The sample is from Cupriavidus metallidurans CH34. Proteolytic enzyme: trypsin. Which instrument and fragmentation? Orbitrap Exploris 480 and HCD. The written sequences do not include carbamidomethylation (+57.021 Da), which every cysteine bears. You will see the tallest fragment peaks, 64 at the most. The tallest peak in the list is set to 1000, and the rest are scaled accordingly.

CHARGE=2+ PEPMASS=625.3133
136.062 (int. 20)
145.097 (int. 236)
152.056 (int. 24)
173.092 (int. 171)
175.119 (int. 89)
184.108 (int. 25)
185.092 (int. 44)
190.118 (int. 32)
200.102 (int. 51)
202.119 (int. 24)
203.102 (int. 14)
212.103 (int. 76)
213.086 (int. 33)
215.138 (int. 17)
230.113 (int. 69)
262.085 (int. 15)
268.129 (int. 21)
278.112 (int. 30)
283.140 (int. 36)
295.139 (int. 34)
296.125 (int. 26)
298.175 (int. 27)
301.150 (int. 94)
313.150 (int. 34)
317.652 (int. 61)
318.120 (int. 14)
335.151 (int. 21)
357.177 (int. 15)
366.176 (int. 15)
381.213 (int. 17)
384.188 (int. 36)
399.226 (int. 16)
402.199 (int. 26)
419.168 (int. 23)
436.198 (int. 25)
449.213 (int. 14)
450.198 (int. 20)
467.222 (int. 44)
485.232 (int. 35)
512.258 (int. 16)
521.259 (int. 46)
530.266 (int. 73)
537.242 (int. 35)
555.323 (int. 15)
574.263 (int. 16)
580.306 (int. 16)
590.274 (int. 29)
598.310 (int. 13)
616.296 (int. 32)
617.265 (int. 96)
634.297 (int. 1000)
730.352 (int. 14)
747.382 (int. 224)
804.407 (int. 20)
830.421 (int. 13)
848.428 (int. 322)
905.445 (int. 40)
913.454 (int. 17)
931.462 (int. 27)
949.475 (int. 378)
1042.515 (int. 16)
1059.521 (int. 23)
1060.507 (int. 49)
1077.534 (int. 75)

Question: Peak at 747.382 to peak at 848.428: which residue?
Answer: The observed gap, 101.046, agrees with the residue mass of threonine (T), 101.048.

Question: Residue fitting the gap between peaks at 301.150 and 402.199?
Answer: The peaks are 101.049 apart, matching threonine (T) with residue mass 101.048.

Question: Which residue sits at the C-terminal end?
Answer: Residue: arginine (R).

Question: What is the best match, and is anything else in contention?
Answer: TAQTTLPTTCR
Probability correct: 99%

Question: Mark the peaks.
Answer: 634.297 is y5, 949.475 is y8, 848.428 is y7, 145.097 is a2, 747.382 is y6, 173.092 is b2, 617.265 is y5-NH3, 301.150 is b3, 175.119 is y1, 212.103 is internal QT-H2O, 1077.534 is y9, 530.266 is y9-H2O²⁺, 230.113 is internal QT, 317.652 is y5²⁺, 200.102 is internal AQ, 1060.507 is y9-NH3, 185.092 is internal TT-H2O, 283.140 is b3-H2O, 384.188 is b4-H2O, 537.242 is y4, 485.232 is b5-H2O, 931.462 is y8-H2O, 402.199 is b4, 436.198 is y3, 202.119 is internal QT-CO, 419.168 is y3-NH3, 1059.521 is y9-H2O, 335.151 is y2, 215.138 is internal TL, 262.085 is internal TC, 203.102 is internal TT, 318.120 is y2-NH3, 730.352 is y6-NH3, 830.421 is y7-H2O

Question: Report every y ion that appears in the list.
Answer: y1, y2, y3, y4, y5, y6, y7, y8 and y9.

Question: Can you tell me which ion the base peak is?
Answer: What appears at m/z 634.297 is y5, namely the last 5 residues (PTTCR), charge 1+.